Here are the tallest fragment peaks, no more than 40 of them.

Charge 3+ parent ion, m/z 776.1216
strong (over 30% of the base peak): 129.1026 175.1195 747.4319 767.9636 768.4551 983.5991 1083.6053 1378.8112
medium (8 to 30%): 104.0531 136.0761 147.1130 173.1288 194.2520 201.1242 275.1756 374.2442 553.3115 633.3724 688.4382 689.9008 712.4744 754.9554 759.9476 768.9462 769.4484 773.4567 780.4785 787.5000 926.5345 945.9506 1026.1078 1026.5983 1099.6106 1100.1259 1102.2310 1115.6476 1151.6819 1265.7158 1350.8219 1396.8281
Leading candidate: KFSIIVVAEGAKPVDGELVVQK, probability 90%
Formula: C107H180N26O31; Error: +5.2 ppm; Cleavages seen: 9 of 21; Neutral mass: 2325.343 Da; Order taken from the database: S3-V6, A8-A11, P13-V19
Peak identities:
129.1026,y1-H2O
147.1130,y1
275.1756,y2
374.2442,y3
688.4382,b6
768.9462,b15-H2O 2+
769.4484,b15-NH3 2+
787.5000,b7
1026.1078,y20 2+
1026.5983,b20 2+
1083.6053,y10
1099.6106,y21 2+
1115.6476,b11
1265.7158,y12-NH3

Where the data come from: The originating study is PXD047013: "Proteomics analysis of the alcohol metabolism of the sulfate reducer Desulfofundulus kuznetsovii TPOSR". Source species: Desulfofundulus sp. TPOSR. Experimental condition: strain: TPOSR (DSM 110707); genome: GCF_011393055.1; material: cells; treatment: lactate (20 mM) as electron donor; time: mid-exponential phase. enzyme=trypsin. The spectra come from Orbitrap Exploris 480, and fragmentation was by HCD.